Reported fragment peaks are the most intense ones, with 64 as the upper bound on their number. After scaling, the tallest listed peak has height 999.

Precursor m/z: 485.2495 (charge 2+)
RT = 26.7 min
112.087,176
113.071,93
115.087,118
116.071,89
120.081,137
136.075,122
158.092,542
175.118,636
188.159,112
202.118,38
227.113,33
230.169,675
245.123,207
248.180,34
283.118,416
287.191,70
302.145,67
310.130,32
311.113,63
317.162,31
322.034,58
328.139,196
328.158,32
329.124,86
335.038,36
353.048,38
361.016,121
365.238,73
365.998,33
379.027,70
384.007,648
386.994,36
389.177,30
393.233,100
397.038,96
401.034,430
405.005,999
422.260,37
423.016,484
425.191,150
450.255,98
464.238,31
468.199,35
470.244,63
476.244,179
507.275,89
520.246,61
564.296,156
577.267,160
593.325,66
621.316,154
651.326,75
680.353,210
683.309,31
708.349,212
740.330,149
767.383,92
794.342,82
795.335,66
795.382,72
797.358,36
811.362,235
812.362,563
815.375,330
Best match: (tmt)-YGSGNSR - likely, 80%
Measured neutral mass: 968.484 Da
Peak labels:
112.087,176 <imm R-NH3>
113.071,93 <none>
115.087,118 <none>
116.071,89 <none>
120.081,137 <none>
136.075,122 <imm Y>
158.092,542 <y(1)-NH3>
175.118,636 <y(1)>
188.159,112 <none>
202.118,38 <none>
227.113,33 <none>
230.169,675 <cleaved tag>
245.123,207 <y(2)-NH3>
248.180,34 <none>
283.118,416 <none>
287.191,70 <none>
302.145,67 <none>
310.130,32 <none>
311.113,63 <none>
317.162,31 <none>
322.034,58 <none>
328.139,196 <none>
328.158,32 <none>
329.124,86 <none>
335.038,36 <none>
353.048,38 <none>
361.016,121 <none>
365.238,73 <a(1)>
365.998,33 <none>
379.027,70 <none>
384.007,648 <none>
386.994,36 <none>
389.177,30 <none>
393.233,100 <b(1)>
397.038,96 <none>
401.034,430 <none>
405.005,999 <none>
422.260,37 <a(2)>
423.016,484 <none>
425.191,150 <none>
450.255,98 <b(2)>
464.238,31 <none>
468.199,35 <none>
470.244,63 <none>
476.244,179 <prec-H2O(2+)>
507.275,89 <none>
520.246,61 <y(5)>
564.296,156 <none>
577.267,160 <y(6)>
593.325,66 <none>
621.316,154 <none>
651.326,75 <none>
680.353,210 <a(5)>
683.309,31 <none>
708.349,212 <b(5)>
740.330,149 <none>
767.383,92 <a(6)>
794.342,82 <none>
795.335,66 <none>
795.382,72 <b(6)>
797.358,36 <none>
811.362,235 <none>
812.362,563 <none>
815.375,330 <none>

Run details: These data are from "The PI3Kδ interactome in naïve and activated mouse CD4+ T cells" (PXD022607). This one is from Mus musculus. The sample: material: CD4+ T cell blasts; extract: streptavidin affinity purification; mixed: p110δ-AviTag vs control pull-down, unstimulated vs TCR-stimulated. Digestion of the proteins employed trypsin. Note that the data were acquired on Q Exactive Plus with HCD fragmentation.